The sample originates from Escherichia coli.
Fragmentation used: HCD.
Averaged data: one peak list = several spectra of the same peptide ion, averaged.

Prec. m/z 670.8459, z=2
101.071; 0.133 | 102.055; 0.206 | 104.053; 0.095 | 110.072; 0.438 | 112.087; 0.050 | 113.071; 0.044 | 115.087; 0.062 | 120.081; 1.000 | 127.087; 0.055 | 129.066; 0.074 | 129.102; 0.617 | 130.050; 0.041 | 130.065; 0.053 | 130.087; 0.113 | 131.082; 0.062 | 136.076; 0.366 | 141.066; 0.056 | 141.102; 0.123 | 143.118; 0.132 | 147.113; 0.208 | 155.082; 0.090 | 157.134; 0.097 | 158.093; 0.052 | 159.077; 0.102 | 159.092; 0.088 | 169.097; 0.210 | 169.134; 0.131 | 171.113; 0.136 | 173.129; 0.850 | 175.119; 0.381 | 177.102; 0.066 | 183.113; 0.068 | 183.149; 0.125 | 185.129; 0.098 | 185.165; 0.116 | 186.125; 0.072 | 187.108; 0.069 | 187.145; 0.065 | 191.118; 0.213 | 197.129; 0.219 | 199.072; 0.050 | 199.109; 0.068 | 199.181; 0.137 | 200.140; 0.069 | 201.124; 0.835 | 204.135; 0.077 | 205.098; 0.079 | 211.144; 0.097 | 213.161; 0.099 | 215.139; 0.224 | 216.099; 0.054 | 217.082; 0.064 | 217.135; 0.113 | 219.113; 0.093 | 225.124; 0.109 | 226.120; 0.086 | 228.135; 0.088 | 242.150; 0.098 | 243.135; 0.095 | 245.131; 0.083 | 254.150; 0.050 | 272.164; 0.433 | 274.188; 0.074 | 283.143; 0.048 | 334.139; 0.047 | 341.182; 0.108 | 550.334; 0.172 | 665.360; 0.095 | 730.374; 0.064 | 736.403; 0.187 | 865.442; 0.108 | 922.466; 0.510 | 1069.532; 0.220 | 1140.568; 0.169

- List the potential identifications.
  SLAFGEADYIVR - 99%

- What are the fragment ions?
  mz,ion
102.055,imm. E
112.087,imm. R-17
120.081,imm. F
136.076,imm. Y
157.134,int(LA-28)
158.093,y(1)-17
173.129,a(2)
175.119,y(1)
177.102,int(FG-28)
183.113,b(2)-18
185.129,int(LA)
185.165,int(IV-28)
191.118,int(AF-28)
201.124,b(2)
205.098,int(FG)
213.161,int(IV)
219.113,int(AF)
254.150,b(3)-18
272.164,b(3)
274.188,y(2)
334.139,int(FGE)
550.334,y(4)
665.360,y(5)
736.403,y(6)
865.442,y(7)
922.466,y(8)
1069.532,y(9)
1140.568,y(10)

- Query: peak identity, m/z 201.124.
  At m/z 201.124 the ion is b(2), which denotes the first 2 residues (SL), charge 1+.

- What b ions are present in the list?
  b2 and b3.